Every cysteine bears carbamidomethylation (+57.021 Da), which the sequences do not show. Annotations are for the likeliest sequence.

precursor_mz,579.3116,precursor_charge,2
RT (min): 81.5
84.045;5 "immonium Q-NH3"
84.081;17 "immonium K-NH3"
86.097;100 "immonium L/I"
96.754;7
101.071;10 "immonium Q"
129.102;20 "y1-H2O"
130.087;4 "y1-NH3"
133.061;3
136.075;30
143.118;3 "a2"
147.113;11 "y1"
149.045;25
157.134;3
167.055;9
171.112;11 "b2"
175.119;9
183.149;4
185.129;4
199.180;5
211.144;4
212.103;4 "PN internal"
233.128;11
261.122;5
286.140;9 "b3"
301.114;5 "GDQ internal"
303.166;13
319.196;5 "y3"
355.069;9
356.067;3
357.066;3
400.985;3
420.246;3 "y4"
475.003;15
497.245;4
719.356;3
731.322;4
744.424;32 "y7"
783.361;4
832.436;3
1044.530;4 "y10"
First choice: IGDQPNLTTAK
Match confidence: 99%
Other candidates: n/a
Mods: none
Calculated monoisotopic mass: 1156.6088 Da
Mass error: -0.1 ppm
Matched intensity: 57%
Cleavages seen: 7 of 10
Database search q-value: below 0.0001
Protein match: Uncharacterized protein (TRIADDRAFT_59188, B3S542)
Neutral mass: 1156.609 Da
Order taken from the database: P5-L7, T9-A10

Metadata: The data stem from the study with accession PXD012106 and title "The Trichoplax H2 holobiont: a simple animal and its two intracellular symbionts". This one is from Trichoplax sp. H2. Sample details: material: whole animals. The proteins had been digested by trypsin. Which instrument and fragmentation? Q Exactive and HCD.